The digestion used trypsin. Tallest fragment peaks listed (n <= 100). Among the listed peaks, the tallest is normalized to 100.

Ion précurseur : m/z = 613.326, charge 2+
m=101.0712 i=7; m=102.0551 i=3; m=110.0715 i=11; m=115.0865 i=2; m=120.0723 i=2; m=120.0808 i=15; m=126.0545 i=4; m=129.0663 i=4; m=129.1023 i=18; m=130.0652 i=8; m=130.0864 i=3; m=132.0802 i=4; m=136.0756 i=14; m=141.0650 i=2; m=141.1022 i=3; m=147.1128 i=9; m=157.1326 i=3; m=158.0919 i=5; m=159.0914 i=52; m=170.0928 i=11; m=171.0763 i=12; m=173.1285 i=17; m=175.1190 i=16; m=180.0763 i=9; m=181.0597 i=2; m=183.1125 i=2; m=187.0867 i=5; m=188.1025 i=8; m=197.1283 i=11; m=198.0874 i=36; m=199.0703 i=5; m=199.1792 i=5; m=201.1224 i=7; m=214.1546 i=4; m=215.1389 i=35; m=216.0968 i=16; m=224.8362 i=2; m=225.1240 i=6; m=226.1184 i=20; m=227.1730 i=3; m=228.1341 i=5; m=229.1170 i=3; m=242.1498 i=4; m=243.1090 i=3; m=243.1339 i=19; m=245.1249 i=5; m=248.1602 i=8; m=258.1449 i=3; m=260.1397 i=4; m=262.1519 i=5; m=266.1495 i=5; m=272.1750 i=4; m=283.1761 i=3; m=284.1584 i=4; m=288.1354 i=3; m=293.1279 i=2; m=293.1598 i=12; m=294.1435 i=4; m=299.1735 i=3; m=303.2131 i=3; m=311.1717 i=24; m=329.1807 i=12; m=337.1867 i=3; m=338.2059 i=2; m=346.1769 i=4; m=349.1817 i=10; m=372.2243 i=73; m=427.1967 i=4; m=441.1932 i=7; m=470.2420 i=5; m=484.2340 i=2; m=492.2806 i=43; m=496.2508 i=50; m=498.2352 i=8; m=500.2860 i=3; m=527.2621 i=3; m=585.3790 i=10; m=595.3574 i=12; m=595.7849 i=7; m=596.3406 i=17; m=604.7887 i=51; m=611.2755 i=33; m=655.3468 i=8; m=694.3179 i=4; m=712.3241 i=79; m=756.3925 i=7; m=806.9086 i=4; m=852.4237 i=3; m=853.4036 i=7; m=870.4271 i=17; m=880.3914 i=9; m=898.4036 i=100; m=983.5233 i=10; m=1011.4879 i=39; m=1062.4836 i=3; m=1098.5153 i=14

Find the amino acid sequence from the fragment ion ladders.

In neutral form, the 2+ precursor at m/z 613.326 has a mass of 1224.637 Da.

y fragments, read from the C-terminus, starting with one water and one proton (19.018):
y1 147.1128: +128.0950 = K
y2 248.1602: +101.0474 = T
y4 492.2806: +244.1204 = tentatively F + P, or L/I + M, order unknown
y5 655.3468: +163.0662 = Y
y6 756.3925: +101.0457 = T
y7 870.4271: +114.0346 = N
y8 983.5233: +113.0962 = L/I
The gap from the last y ion to the whole peptide (MH+) is 242.12, which corresponds to tentatively E + L/I, or K + N, or N + Q, order unknown

Combined: [242.12 Da]LNTY[244.1204 Da]TK. These steps give only the mass of each gap. Any L could be I.

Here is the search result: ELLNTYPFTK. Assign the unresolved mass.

- EL: calculated 242.127, observed 242.12
- PF: calculated 244.121, observed 244.1204
The peptide's calculated mass is 1224.639 Da.

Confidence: 99%
Explained peaks: 102.0551 is a1; 120.0808 is imm(F); 129.1023 is y1-18; 130.0864 is y1-17; 136.0756 is imm(Y); 147.1128 is y1; 215.1389 is a2; 225.1240 is b2-18; 243.1339 is b2; 248.1602 is y2; 338.2059 is b3-18; 492.2806 is y4; 655.3468 is y5; 756.3925 is y6; 852.4237 is y7-18; 853.4036 is y7-17; 870.4271 is y7; 983.5233 is y8
Another precursor seems to contribute: QSIWTDFSSR (2+, m/z 613.79): 175.1190 is y1; 216.0968 is b2; 262.1519 is y2; 329.1807 is b3; 349.1817 is y3; 496.2508 is y4; 611.2755 is y5; 712.3241 is y6; 898.4036 is y7; 1011.4879 is y8; 1098.5153 is y9